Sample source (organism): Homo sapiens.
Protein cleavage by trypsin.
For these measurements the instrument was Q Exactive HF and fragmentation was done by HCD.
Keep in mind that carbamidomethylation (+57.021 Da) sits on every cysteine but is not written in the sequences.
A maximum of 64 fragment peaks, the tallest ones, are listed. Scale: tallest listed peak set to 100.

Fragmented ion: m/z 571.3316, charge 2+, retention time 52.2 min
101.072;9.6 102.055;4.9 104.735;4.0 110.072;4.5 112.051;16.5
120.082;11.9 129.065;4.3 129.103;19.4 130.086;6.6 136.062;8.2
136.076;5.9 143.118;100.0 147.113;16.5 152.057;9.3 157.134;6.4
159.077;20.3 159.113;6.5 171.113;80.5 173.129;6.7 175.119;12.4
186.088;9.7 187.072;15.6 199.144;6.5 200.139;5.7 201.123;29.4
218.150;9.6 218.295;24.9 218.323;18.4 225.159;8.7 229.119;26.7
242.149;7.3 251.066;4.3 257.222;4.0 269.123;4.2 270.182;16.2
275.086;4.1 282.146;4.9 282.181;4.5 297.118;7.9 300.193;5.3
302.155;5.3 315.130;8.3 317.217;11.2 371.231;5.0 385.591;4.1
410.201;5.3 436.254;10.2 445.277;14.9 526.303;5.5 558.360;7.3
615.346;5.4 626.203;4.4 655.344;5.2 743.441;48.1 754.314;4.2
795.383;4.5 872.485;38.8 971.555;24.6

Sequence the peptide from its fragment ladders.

Precursor neutral mass is 1140.649 Da (m/z 571.3316, charge state 2+).

y-ion series, C-terminus onward, starting at 19.018 (water plus a proton):
y1 147.113: +128.095 = K
y2 218.150: +71.037 = A
y3 317.217: +99.067 = V
y4 445.277: +128.060 = Q
y5 558.360: +113.083 = L/I
y7 743.441: +185.081 = a gap consistent with A + N, or G + Q
y8 872.485: +129.044 = E
y9 971.555: +99.070 = V
Delta mass, final y ion to intact peptide (MH+): 170.10 = a gap consistent with A + V, or G + L/I

b ladder from the N-terminus, baseline proton = 1.007:
b2 171.113: +170.106 = a gap consistent with A + V, or G + L/I
b3 270.182: +99.069 = V

Together the steps give (170.106 Da)VE(185.081 Da)LQVAK, with each open stretch written as its mass. I and L are not distinguished.

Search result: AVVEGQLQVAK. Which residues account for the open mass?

AV accounts for the 170.106 gap (calc. 170.106).
GQ accounts for the 185.081 gap (calc. 185.080).
Whole peptide: calculated 1140.650 Da, measured 1140.649.

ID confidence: very high
Marked peaks: 101.072 Imm-Q; 102.055 Imm-E; 129.103 y1-H2O; 130.086 y1-NH3; 143.118 a2; 147.113 y1; 159.077 internal-EG-CO; 171.113 b2; 186.088 internal-GQ; 187.072 internal-EG; 199.144 internal-VV; 200.139 y2-H2O; 201.123 y2-NH3; 218.150 y2; 229.119 internal-VE; 242.149 internal-QL; 270.182 b3; 297.118 internal-EGQ-H2O; 300.193 y3-NH3; 315.130 internal-EGQ; 317.217 y3; 445.277 y4; 558.360 y5; 743.441 y7; 872.485 y8; 971.555 y9